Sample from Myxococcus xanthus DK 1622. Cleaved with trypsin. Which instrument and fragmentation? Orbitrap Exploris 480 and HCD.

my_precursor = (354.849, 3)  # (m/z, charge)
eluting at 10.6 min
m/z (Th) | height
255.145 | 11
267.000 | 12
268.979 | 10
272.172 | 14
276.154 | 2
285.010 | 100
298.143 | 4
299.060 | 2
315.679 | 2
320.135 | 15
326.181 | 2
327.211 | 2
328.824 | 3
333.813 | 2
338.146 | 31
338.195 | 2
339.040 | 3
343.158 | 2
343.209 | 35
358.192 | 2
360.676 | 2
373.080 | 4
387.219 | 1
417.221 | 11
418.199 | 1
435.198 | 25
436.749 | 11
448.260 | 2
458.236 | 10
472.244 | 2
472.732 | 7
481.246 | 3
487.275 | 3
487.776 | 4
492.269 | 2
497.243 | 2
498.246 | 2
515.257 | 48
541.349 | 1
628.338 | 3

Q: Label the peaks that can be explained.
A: {"272.172": "y2 +PR", "343.209": "y3 +A", "458.236": "y4 +D", "515.257": "y5 +G", "628.338": "y6 +L", "338.146": "b3 +HAE", "435.198": "b4 +P", "255.145": "y2-17", "326.181": "y3-17", "497.243": "y5-18", "320.135": "b3-18"}

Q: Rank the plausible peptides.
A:
- HAEPLGDAPR	near certain

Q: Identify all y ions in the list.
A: y2, y3, y4, y5 and y6.

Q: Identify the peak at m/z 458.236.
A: The annotation at m/z 458.236 is y4, which stands for the last 4 residues (DAPR), charge 1+.